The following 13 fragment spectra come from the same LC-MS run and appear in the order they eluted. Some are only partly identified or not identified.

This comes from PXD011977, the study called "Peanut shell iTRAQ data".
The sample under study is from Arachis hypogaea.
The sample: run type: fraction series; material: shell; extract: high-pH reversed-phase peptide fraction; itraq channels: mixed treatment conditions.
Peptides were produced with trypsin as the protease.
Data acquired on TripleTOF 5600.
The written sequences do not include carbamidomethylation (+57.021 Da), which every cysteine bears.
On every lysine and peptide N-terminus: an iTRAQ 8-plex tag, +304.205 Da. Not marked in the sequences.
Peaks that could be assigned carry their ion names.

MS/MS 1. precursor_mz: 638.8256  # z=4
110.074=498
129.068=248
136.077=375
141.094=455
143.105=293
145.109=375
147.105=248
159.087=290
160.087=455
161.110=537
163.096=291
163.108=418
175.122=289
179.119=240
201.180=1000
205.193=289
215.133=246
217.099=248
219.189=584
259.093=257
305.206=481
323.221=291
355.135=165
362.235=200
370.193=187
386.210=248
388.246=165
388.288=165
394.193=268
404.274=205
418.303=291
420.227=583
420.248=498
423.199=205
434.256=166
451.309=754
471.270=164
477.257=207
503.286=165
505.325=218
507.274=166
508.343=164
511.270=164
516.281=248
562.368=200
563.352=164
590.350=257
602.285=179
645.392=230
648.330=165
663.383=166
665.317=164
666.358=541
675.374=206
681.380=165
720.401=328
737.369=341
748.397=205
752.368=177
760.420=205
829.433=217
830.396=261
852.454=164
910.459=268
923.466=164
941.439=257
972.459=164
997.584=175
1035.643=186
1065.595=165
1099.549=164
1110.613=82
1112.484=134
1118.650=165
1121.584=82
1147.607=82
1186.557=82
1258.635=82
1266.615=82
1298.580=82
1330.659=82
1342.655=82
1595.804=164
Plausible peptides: none found

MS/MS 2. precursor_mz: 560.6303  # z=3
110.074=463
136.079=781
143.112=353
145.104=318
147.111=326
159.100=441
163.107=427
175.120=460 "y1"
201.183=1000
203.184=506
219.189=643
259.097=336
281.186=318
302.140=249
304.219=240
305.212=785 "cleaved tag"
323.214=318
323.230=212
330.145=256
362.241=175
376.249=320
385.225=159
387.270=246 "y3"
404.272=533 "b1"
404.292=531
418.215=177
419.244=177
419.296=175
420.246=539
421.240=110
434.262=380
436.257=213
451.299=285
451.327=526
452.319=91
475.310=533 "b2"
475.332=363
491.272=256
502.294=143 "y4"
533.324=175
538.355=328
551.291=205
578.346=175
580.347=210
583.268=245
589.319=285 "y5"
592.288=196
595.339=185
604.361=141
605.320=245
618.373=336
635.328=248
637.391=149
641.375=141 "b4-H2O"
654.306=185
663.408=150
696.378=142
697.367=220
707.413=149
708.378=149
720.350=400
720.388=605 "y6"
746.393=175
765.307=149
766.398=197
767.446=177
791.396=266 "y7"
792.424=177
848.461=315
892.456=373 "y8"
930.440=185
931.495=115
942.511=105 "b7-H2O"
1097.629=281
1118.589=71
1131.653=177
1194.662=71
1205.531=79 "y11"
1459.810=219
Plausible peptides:
  VAPSETAMSDVLR, probability 98%
Formula: C64[13C]7H122N19[15N]O24S
Intensity explained: 20%
Cleavages seen: 9 of 12

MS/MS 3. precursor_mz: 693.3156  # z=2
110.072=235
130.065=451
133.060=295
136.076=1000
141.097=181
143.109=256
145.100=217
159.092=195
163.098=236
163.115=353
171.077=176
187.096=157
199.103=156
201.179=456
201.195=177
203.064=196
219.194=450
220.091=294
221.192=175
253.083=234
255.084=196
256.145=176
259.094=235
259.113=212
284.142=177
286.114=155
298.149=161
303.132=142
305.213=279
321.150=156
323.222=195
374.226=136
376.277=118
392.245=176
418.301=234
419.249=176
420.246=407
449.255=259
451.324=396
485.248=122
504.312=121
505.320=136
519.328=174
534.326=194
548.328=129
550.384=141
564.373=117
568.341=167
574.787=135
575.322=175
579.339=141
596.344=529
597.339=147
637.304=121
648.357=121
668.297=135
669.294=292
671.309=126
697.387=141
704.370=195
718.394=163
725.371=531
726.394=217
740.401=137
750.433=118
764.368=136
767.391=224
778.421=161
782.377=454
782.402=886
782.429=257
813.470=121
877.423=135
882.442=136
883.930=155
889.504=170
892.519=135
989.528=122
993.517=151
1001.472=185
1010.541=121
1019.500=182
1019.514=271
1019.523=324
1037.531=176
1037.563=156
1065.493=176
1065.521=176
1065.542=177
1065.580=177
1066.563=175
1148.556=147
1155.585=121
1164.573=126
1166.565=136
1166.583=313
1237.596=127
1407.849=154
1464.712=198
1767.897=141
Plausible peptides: no peptide assigned

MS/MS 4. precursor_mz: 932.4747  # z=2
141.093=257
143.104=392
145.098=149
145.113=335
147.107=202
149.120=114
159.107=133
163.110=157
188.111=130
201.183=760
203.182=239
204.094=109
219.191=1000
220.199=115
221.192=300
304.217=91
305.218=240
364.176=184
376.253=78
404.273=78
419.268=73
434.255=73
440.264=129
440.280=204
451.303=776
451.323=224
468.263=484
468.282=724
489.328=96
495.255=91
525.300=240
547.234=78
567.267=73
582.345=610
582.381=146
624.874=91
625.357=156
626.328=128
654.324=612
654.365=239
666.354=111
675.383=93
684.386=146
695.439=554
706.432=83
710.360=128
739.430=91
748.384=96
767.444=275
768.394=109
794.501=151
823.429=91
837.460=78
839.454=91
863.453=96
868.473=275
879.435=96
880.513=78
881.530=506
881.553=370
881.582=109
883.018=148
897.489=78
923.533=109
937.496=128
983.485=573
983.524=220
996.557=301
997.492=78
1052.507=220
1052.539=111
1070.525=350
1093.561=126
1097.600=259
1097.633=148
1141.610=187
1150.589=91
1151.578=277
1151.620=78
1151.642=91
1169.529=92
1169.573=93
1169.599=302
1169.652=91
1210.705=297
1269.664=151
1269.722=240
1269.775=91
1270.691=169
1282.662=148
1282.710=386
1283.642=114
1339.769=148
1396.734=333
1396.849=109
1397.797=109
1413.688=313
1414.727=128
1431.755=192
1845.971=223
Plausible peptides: unassigned

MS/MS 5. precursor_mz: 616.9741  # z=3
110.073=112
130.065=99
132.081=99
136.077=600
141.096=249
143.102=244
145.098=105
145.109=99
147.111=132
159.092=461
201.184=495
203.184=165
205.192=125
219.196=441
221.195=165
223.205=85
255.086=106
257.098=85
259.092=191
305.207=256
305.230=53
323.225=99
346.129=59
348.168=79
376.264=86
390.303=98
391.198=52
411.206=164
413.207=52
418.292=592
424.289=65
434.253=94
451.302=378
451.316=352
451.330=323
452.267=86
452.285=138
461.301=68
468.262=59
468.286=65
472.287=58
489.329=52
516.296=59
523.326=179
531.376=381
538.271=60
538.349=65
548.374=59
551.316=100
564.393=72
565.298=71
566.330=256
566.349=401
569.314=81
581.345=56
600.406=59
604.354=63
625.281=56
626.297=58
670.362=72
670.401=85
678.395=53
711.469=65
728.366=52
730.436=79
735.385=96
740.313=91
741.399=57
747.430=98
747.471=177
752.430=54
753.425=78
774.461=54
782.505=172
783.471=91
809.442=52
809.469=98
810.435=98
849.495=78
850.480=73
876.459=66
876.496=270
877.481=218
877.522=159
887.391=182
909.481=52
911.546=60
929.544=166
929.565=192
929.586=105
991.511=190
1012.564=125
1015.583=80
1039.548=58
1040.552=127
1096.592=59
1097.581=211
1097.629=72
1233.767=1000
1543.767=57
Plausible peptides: unidentified
Some peaks fit a peptide that may have been co-isolated: ILSEEYGWDK, 3+, precursor 616.66. Ions: y1 at 451.316 | b2 at 531.376 | y2 at 566.349 | y3 at 752.430 | y4 at 809.442 | b5 at 876.496 | b6 at 1039.548 | b7 at 1096.592

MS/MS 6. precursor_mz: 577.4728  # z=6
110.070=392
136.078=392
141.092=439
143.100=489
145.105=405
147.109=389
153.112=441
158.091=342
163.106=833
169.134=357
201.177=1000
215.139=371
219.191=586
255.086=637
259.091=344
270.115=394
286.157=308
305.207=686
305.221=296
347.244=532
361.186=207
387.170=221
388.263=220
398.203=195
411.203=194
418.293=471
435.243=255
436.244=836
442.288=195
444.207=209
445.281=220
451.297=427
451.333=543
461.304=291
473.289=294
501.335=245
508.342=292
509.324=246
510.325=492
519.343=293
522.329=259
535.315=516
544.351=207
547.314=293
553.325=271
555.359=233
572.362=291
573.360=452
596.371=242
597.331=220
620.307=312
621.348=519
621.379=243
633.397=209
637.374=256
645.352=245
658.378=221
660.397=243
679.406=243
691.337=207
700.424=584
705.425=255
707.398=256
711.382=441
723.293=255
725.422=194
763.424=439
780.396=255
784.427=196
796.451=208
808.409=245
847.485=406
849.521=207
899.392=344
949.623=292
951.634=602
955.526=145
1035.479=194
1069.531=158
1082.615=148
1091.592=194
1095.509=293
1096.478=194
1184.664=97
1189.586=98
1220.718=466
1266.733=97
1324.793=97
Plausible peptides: unassigned

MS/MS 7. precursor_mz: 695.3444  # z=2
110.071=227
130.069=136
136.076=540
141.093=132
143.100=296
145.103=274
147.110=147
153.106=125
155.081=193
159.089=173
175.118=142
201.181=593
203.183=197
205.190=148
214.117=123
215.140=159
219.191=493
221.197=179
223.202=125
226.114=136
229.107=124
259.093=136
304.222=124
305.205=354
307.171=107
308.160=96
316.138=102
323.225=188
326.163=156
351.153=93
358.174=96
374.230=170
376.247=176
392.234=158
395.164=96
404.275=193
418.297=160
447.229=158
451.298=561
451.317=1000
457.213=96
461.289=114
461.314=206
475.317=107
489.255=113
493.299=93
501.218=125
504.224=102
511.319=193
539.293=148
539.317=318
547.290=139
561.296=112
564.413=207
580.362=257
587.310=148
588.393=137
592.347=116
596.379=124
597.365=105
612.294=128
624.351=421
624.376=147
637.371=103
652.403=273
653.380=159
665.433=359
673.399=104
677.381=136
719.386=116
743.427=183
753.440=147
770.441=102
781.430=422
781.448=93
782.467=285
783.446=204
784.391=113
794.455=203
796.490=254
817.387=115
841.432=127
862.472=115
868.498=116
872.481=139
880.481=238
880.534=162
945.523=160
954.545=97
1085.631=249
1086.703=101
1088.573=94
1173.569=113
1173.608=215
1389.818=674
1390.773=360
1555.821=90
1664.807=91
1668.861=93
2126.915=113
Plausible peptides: not identified

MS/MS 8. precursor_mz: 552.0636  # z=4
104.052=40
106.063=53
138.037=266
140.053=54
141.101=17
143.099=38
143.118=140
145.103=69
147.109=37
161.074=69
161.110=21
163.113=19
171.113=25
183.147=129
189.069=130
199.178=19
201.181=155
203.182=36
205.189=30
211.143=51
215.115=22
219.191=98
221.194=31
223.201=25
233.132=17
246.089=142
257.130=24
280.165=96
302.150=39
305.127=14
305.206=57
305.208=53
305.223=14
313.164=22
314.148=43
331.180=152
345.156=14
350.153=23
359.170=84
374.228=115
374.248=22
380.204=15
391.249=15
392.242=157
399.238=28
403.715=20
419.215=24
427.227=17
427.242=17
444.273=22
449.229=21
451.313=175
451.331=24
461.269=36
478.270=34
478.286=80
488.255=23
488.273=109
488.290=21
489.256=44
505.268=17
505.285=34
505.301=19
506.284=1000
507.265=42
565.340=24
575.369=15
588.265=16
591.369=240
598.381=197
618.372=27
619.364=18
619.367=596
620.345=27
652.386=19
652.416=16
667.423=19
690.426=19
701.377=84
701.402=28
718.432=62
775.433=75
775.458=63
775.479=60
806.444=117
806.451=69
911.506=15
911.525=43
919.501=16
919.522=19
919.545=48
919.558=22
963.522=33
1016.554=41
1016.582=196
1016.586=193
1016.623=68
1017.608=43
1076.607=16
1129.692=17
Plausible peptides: no reliable match

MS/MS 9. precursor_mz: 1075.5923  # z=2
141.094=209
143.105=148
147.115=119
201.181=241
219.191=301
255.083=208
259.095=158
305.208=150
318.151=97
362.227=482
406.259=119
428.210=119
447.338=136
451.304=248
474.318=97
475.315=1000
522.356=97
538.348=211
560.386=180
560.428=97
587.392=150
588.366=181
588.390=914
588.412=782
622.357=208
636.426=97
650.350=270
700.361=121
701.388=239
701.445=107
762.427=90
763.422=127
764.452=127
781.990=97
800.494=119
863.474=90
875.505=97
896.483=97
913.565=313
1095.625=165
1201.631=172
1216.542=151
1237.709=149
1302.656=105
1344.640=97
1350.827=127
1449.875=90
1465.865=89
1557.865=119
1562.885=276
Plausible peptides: unidentified

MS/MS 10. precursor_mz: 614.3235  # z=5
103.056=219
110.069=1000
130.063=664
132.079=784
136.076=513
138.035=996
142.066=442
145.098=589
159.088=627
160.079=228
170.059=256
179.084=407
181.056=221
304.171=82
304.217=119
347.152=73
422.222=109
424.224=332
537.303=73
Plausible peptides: no peptide assigned

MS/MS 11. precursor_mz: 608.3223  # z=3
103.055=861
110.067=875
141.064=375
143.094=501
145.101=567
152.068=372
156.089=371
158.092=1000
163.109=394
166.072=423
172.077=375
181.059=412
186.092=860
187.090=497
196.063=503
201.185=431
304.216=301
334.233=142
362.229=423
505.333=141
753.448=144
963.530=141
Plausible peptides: unknown

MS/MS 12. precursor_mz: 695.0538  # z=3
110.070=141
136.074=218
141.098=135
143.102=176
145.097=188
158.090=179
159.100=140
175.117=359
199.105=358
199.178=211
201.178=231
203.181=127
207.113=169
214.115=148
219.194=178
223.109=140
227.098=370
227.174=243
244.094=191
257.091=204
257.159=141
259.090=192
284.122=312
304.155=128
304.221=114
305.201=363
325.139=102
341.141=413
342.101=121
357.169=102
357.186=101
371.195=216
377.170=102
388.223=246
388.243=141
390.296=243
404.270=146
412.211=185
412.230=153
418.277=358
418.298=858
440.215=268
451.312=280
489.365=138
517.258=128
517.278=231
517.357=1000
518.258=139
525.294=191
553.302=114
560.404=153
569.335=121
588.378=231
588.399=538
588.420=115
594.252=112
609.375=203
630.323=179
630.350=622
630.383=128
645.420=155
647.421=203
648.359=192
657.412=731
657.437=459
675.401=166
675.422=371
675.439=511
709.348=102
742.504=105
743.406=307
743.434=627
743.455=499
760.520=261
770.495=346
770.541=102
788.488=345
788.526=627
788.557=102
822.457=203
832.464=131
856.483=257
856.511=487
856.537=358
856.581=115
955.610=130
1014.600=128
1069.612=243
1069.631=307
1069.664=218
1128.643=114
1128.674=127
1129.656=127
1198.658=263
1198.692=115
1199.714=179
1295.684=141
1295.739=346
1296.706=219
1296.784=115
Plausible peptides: none found

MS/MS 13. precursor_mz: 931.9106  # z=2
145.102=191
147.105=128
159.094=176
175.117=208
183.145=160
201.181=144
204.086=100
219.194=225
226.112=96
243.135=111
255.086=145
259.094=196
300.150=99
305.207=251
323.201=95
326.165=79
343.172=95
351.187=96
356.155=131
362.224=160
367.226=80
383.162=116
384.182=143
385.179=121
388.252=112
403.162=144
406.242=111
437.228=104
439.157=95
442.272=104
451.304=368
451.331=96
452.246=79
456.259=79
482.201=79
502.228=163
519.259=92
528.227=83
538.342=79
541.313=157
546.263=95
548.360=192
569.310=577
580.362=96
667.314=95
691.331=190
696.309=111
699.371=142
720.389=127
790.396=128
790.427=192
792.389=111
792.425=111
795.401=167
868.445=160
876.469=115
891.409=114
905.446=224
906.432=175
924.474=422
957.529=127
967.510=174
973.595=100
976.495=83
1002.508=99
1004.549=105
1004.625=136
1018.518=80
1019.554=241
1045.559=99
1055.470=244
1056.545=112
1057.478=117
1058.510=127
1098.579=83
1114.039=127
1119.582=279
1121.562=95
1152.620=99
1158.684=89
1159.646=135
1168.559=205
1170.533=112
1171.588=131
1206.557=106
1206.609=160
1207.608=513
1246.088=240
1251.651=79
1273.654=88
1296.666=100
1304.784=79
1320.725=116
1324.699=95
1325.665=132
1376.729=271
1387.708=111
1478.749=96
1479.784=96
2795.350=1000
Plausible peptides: unidentified